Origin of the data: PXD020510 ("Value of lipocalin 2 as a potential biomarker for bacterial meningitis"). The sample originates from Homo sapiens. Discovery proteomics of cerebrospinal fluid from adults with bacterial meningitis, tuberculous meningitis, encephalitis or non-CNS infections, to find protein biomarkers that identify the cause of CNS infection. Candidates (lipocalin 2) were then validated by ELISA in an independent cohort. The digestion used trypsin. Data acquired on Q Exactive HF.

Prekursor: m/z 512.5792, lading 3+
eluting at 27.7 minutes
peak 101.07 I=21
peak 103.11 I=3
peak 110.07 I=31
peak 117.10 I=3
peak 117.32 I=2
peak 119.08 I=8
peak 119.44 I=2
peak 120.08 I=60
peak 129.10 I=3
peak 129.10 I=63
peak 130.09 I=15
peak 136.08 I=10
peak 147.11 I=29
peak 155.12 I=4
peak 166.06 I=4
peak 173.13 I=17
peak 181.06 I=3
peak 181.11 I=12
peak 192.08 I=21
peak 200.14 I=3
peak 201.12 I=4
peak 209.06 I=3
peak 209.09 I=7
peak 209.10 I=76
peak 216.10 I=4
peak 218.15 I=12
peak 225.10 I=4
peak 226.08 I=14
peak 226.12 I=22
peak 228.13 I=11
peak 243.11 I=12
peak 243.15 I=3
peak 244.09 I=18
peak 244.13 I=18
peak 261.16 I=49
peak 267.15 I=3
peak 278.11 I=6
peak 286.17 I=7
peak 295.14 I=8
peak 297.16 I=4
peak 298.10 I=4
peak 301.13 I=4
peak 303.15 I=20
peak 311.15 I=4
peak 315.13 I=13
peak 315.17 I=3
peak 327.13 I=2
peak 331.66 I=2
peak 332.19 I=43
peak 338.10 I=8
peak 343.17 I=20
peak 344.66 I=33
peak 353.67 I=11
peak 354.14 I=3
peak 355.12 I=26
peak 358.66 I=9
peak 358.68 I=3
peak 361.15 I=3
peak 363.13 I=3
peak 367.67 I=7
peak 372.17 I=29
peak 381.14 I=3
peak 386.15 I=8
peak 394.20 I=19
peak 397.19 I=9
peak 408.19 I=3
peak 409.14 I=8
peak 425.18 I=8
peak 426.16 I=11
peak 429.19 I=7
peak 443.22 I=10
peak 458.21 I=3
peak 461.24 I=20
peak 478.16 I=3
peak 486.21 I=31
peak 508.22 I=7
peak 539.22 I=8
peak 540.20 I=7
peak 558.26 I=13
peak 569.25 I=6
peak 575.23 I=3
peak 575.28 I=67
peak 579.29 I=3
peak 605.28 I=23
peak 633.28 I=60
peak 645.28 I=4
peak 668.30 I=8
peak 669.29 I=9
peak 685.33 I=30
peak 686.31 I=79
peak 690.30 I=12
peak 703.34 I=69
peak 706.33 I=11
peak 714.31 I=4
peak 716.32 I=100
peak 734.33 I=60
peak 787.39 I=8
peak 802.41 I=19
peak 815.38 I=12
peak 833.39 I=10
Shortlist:
#1 AHYGGFTVQNEANK (0.99)
PTMs: none; Calculated monoisotopic mass: 1534.7165 Da; Precursor error: -0.4 ppm; Intensity explained: 76%; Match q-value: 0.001; Source protein: Fibrinogen beta chain (FGB, P02675); Position in protein: 354-367; Organism: Homo sapiens; Order not fixed by the main ion series: A1-H2
Assignments:
mz,ion
716.32,b7-H2O
686.31,y6-NH3
209.10,b2
703.34,y6
575.28,y5
129.10,y1-H2O
633.28,b6
734.33,b7
120.08,imm. F
261.16,y2
332.19,y3
110.07,imm. H
486.21,b5
685.33,y6-H2O
147.11,y1
372.17,b3
605.28,a6
101.07,imm. Q
461.24,y4
343.17,y6-H2O^2+
802.41,y7
244.09,NE internal
244.13,y2-NH3
173.13,TV-CO internal
130.09,y1-NH3
226.08,NE-H2O internal
558.26,y5-NH3
315.13,NEA internal
243.11,QN internal
181.11,a2
815.38,b8-H2O
706.33,a7
228.13,VQ internal
136.08,imm. Y
833.39,b8
443.22,y4-H2O
358.66,b7-H2O^2+
367.67,b7^2+
429.19,b4
278.11,YGG internal
201.12,TV internal
216.10,NE-CO internal
301.13,HY internal
458.21,a5
243.15,y2-H2O
200.14,VQ-CO internal
315.17,y3-NH3
408.19,b8-H2O^2+